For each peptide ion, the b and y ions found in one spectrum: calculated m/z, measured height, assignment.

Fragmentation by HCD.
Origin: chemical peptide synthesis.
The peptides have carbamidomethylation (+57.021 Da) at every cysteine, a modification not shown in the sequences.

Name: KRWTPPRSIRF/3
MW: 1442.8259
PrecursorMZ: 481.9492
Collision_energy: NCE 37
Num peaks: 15
166.086 100 y1
285.203 18 b2
322.187 6 y2
335.195 14 b5++
435.271 6 y3
436.759 27 y7++
461.772 10 b7++
487.283 16 y8++
505.288 10 b8++
522.303 29 y4
561.830 12 b9++
572.330 18 b4
580.322 55 y9++
669.383 6 b5
678.405 6 y5

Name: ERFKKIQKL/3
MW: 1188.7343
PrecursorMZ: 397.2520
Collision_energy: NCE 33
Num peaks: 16
132.102 52 y1
260.197 60 y2
286.151 50 b2
315.221 4 y5++
345.208 44 b5++
388.255 35 y3
401.750 37 b6++
433.219 20 b3
465.780 27 b7++
501.340 22 y4
529.827 46 b8++
561.314 100 b4
629.434 14 y5
689.409 63 b5
802.493 24 b6
930.552 17 b7

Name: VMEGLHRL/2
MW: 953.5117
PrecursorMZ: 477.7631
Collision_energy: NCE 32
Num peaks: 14
132.102 2 y1
231.116 17 b2
269.677 1 y4++
288.203 9 y2
298.187 6 y5++
360.159 1 b3
362.709 5 y6++
417.180 1 b4
425.262 20 y3
428.229 17 y7++
538.346 7 y4
595.367 59 y5
724.410 100 y6
855.451 35 y7

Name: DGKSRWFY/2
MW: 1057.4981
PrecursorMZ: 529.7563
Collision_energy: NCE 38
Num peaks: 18
173.056 2 b2
182.081 46 y1
272.646 3 b5++
301.151 2 b3
329.150 8 y2
365.685 4 b6++
388.183 3 b4
439.219 3 b7++
443.732 5 y6++
472.243 7 y7++
515.229 1 y3
544.284 17 b5
671.330 11 y4
730.363 7 b6
758.362 100 y5
877.432 6 b7
886.457 9 y6
943.478 4 y7

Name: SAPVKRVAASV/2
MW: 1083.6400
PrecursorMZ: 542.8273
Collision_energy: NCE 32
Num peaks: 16
118.086 4 y1
159.076 10 b2
205.118 9 y2
256.129 2 b3
369.735 1 b7++
405.253 16 b8++
440.772 3 b9++
463.793 100 y9++
484.288 2 b10++
499.311 7 y10++
602.362 5 y6
730.457 17 y7
809.499 5 b8
829.525 11 y8
880.536 3 b9
926.578 28 y9

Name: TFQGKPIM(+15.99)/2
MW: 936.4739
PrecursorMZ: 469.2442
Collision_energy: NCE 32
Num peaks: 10
166.053 100 y1
249.123 3 b2
279.137 8 y2
281.653 1 b5++
376.190 8 y3
377.182 2 b3
434.203 4 b4
562.298 17 b5
659.351 4 b6
772.435 14 b7

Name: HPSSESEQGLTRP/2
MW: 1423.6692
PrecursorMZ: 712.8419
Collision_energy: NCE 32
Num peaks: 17
116.071 2 y1
235.119 100 b2
272.172 2 y2
322.151 1 b3
373.219 2 y3
486.303 1 y4
543.325 6 y5
595.786 1 y11++
644.312 37 y12++
655.310 8 b12++
671.383 7 y6
800.426 3 y7
887.458 11 y8
1016.501 5 y9
1103.533 20 y10
1190.565 48 y11
1287.618 32 y12

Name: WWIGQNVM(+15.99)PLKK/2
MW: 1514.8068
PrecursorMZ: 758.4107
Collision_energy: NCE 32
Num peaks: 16
147.113 15 y1
275.208 14 y2
373.166 100 b2
485.345 60 y4
515.789 7 y9++
543.271 4 b4
572.331 7 y10++
632.380 14 y5
665.371 8 y11++
671.330 3 b5
731.448 8 y6
845.491 14 y7
973.550 8 y8
1030.571 68 y9
1143.655 56 y10
1329.735 6 y11

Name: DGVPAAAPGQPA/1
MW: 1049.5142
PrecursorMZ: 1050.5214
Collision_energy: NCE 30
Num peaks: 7
315.166 13 y3
372.188 7 y4
469.241 100 y5
511.251 2 b6
540.278 13 y6
582.288 4 b7
779.405 6 y9